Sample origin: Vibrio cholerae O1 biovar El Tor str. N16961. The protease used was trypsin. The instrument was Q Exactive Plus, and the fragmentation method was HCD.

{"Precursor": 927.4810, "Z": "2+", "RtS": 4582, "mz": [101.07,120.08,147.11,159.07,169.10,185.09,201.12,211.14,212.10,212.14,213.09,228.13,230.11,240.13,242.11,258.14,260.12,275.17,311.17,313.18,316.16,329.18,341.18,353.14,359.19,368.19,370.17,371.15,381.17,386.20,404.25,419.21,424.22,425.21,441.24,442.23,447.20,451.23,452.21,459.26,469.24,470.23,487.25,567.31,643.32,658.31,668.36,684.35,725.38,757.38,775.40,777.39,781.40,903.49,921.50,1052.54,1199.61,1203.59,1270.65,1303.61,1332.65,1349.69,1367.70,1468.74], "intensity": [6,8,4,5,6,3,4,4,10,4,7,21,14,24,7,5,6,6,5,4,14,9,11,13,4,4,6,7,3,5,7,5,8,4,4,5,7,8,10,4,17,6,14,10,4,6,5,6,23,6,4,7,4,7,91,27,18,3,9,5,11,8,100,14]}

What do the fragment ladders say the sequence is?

From precursor m/z 927.4810 and charge 2+, the neutral mass comes to 1852.947 Da.

Starting from water plus a proton (19.018), the y series reads from the C-terminus:
y1 147.11: +128.09 = K
y(n) 404.25: +257.14 = maybe E + K, or R + T; order not shown
y(n) 567.31: +163.06 = Y
y(n) 668.36: +101.05 = T
y(n) 725.38: +57.02 = G
y(n) 921.50: +196.12 = maybe P + V; order not shown
y(n) 1052.54: +131.04 = M
y(n) 1199.61: +147.07 = F
y(n) 1270.65: +71.04 = A
y(n) 1367.70: +97.05 = P
y(n) 1468.74: +101.04 = T
Intact peptide (MH+) less the final y ion: 385.21 = a gap that this step does not resolve

The b-ion series, read from the N-terminus, with a start of 1.007 (one proton):
b2 159.07: +158.06 = maybe A + S, or G + T; order not shown
b3 258.14: +99.07 = V
b4 386.20: +128.06 = Q
b5 487.25: +101.05 = T

These steps get as far as [158.06 Da]VQTPAFM[196.12 Da]GTY[257.14 Da]K, leaving the gaps open.

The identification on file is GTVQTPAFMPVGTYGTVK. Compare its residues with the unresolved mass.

- GT: calculated 158.069, observed 158.06
- PV: calculated 196.121, observed 196.12
- GTV: calculated 257.138, observed 257.14
The whole peptide comes to 1852.939 Da, against 1852.947 measured.

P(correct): 0.99
Labelled peaks:
101.07 Imm-Q
120.08 Imm-F
147.11 y1
159.07 b2
169.10 int. PA
201.12 int. TV
212.10 int. QT-H2O
228.13 int. VQ
230.11 int. QT
240.13 b3-H2O
258.14 b3
311.17 int. TVQ-H2O
316.16 int. PAF
329.18 int. TVQ
368.19 b4-H2O
386.20 b4
404.25 y4
447.20 int. PAFM
459.26 a5
469.24 b5-H2O
470.23 b5-NH3
487.25 b5
567.31 y5
643.32 int. PAFMPV
668.36 y6
684.35 y13++
725.38 y7
903.49 y9-H2O
921.50 y9
1052.54 y10
1199.61 y11
1270.65 y12
1349.69 y13-H2O
1367.70 y13
1468.74 y14